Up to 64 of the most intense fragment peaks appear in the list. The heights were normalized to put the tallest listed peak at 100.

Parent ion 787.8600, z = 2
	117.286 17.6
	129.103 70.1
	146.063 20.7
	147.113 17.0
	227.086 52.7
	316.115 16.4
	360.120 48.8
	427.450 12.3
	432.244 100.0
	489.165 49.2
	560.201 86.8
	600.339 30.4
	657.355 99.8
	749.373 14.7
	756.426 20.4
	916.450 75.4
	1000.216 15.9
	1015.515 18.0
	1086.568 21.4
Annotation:
147.113 y1
432.244 y4
600.339 y6
657.355 y7
756.426 y8
916.450 y9
1015.515 y10
1086.568 y11
360.120 b3
489.165 b4
560.201 b5
129.103 y1-18
227.086 b2-18
146.063 a1
316.115 internal ADE
Candidate: [+26.0157]-M[+15.9949]ADEAVC[+57.0215]VGPAPTSK, strong, 90%
Error: -3.9 ppm
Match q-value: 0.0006
Protein's organism: Homo sapiens
Precursor neutral mass: 1573.705 Da
Order not fixed by the main ion series: M1-D3, P10-A11, P12-S14

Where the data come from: This one is from Homo sapiens. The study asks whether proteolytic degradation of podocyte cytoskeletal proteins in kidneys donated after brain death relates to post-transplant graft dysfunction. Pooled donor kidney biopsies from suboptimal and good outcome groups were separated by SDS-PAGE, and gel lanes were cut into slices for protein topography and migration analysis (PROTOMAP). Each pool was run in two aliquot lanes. The sample: run type: fraction series; material: kidney cortex biopsy, pooled; fraction: gel slice 10. Peptides were produced with trypsin as the protease. These spectra were measured on Q Exactive HF.